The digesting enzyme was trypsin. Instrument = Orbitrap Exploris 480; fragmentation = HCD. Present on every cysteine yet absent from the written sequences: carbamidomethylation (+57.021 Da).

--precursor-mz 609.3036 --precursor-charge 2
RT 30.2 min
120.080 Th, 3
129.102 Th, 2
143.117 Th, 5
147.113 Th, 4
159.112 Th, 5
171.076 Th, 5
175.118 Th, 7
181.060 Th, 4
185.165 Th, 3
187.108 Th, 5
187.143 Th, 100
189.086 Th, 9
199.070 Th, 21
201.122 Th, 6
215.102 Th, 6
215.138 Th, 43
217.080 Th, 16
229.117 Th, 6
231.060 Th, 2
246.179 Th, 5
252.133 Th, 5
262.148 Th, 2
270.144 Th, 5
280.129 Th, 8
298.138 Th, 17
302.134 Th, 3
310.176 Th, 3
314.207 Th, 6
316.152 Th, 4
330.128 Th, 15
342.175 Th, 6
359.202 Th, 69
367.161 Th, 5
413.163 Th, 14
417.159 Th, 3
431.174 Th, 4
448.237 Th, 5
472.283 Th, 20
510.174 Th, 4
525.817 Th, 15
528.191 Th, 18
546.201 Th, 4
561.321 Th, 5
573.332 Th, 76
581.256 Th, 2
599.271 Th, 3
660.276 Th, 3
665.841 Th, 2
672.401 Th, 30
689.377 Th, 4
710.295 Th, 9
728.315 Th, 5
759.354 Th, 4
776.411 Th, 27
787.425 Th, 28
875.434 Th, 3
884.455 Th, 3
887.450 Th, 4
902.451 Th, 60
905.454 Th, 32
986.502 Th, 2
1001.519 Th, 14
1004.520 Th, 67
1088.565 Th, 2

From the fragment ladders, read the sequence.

With m/z 609.3036 and charge 2+, the precursor has a neutral mass of 1216.593 Da.

y ladder, starting at 19.018 for water plus a proton, read from the C-terminus:
y1 175.118: +156.100 = R
y2 262.148: +87.030 = S
y3 359.202: +97.054 = P
y4 472.283: +113.081 = L/I
y5 573.332: +101.049 = T
y6 672.401: +99.069 = V
y7 787.425: +115.024 = D
y8 902.451: +115.026 = D
y9 1001.519: +99.068 = V
Between the last y ion and the whole peptide (MH+): 216.08 = maybe D + T, or E + S; order not shown

Start at 1.007 (a proton) and follow the b series from the N-terminus:
b2 217.080: +216.073 = maybe D + T, or E + S; order not shown
b3 316.152: +99.072 = V
b4 431.174: +115.022 = D
b5 546.201: +115.027 = D

What the steps support is <216.073>VDDVTLPSR; they leave the rest open. L is written for L/I.

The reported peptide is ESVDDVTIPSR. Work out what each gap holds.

Gap 216.073 -> ES (216.075)
Its calculated mass is 1216.594 Da, and the precursor gives 1216.593.

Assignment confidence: 99%
Fragment assignments: 159.112 -> internal SV-CO | 175.118 -> y1 | 187.108 -> internal SV | 187.143 -> internal TI-CO | 189.086 -> a2 | 199.070 -> b2-H2O | 201.122 -> internal VT | 215.102 -> internal VD | 215.138 -> internal TI | 217.080 -> b2 | 231.060 -> internal DD | 262.148 -> y2 | 298.138 -> b3-H2O | 302.134 -> internal SVD | 314.207 -> internal VTI | 316.152 -> b3 | 330.128 -> internal VDD | 342.175 -> y3-NH3 | 359.202 -> y3 | 413.163 -> b4-H2O | 417.159 -> internal SVDD | 431.174 -> b4 | 472.283 -> y4 | 528.191 -> b5-H2O | 546.201 -> b5 | 573.332 -> y5 | 672.401 -> y6 | 787.425 -> y7 | 902.451 -> y8 | 1001.519 -> y9